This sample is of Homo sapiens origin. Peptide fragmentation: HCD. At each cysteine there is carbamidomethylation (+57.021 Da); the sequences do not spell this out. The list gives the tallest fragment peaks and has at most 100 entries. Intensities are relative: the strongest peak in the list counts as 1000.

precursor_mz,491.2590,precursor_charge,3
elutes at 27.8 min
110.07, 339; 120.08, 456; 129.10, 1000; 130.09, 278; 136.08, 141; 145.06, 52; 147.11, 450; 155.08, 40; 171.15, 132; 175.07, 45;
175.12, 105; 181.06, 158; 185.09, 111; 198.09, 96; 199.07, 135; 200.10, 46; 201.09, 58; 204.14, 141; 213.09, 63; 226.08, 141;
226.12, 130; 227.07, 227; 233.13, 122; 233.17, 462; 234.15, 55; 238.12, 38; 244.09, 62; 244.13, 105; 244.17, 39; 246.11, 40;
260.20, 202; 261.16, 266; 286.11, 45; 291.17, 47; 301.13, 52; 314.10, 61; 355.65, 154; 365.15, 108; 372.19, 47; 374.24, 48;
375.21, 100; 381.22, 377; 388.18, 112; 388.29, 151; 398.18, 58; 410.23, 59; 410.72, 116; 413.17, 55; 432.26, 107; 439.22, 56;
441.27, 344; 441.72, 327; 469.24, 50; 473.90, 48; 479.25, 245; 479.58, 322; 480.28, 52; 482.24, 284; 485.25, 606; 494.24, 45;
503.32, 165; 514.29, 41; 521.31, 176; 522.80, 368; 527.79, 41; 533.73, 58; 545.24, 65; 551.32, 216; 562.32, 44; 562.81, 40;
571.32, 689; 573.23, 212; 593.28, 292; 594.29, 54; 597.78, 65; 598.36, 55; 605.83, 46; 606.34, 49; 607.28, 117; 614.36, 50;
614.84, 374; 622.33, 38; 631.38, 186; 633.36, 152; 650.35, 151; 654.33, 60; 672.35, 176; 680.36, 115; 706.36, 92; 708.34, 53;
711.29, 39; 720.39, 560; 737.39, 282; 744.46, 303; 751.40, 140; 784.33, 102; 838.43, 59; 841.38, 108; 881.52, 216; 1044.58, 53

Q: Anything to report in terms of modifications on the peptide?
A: No, there is none to report.

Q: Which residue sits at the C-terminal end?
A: Leucine or isoleucine, written L/I.

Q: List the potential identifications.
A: {"QDSPYHLQDKKL": "high"}

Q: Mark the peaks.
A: y_9^2 at 571.32, parent-18^3 at 485.25, y_9^3 at 381.22, y_10^2 at 614.84, y_8^2 at 522.80, y_7^2 at 441.27, imm. H at 110.07, y_6 at 744.46, b_2-17 at 227.07, y_7 at 881.52, b_5-18 at 573.23, y_2 at 260.20, y_5 at 631.38, y_11^2 at 672.35, y_4 at 503.32, b_6-18^2 at 355.65, y_3 at 388.29, b_2-18 at 226.08, imm. Y at 136.08, b_7 at 841.38, y_7-18^2 at 432.26, b_10-18^2 at 597.78, b_2 at 244.09, b_3-17 at 314.10, y_10^3 at 410.23, b_9-18^2 at 533.73, internal PYH at 398.18, y_8 at 1044.58, y_10-18^2 M+1 at 606.34, internal QDK at 372.19, y_10-18^2 at 605.83, y_9-18^2 at 562.32, y_8-17^2 at 514.29, y_9-17^2 at 562.81, b_6-17 at 711.29